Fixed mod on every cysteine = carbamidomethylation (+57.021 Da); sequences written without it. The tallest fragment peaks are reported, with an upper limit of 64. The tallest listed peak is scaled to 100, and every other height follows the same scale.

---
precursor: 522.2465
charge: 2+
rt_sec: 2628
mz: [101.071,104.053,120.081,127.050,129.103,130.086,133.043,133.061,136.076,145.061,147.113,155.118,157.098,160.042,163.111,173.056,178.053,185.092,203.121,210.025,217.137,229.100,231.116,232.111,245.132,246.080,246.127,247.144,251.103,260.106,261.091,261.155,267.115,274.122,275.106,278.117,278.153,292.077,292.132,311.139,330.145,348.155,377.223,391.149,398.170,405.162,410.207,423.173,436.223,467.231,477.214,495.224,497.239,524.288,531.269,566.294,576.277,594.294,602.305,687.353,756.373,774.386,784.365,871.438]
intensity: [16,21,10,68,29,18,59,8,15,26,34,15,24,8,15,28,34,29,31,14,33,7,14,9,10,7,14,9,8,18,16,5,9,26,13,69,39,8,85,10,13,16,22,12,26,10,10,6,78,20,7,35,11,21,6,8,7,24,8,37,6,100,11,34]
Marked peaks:
147.113	y1
278.153	y2
377.223	y3
524.288	y4
687.353	y5
774.386	y6
871.438	y7
436.223	y7++
173.056	b2
129.103	y1-H2O
130.086	y1-NH3
756.373	y6-H2O
145.061	a2
330.145	int. PSY-H2O
348.155	int. PSY
398.170	int. SYF
410.207	int. YFV
495.224	int. PSYF
497.239	int. SYFV
594.294	int. PSYFV
104.053	Imm-M
120.081	Imm-F
136.076	Imm-Y
First choice: GDPSYFVMK (confidence 99%)
Molecular formula: C48H70N10O14S; Calculated monoisotopic mass: 1042.4794 Da; Share of listed intensity explained: 45%; Bond coverage: 7 of 8; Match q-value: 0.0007; Precursor neutral mass: 1042.478 Da

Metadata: Peptides were produced with trypsin as the protease. Instrument: Q Exactive, HCD.